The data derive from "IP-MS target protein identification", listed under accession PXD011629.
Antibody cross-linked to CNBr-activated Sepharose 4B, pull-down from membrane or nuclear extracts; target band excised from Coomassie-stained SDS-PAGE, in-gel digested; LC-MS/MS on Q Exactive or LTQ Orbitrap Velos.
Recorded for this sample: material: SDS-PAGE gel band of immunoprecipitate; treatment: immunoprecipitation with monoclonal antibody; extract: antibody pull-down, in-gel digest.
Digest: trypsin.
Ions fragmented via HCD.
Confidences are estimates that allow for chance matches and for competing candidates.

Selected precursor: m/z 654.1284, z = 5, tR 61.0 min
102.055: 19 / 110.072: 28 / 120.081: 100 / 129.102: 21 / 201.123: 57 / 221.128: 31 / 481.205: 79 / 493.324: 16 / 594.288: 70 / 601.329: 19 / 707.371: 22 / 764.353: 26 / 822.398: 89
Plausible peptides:
1. LDHDIIDLEQTATHLQLALNFTAHM(+15.99)AYR (60%)
Neutral mass: 3265.606 Da
Peak identities:
120.08 → imm(F)
822.40 → b(7)
481.21 → b(4)
594.29 → b(5)
201.12 → a(2)
110.07 → imm(H)
764.35 → y(6)
707.37 → b(6)
102.06 → imm(E)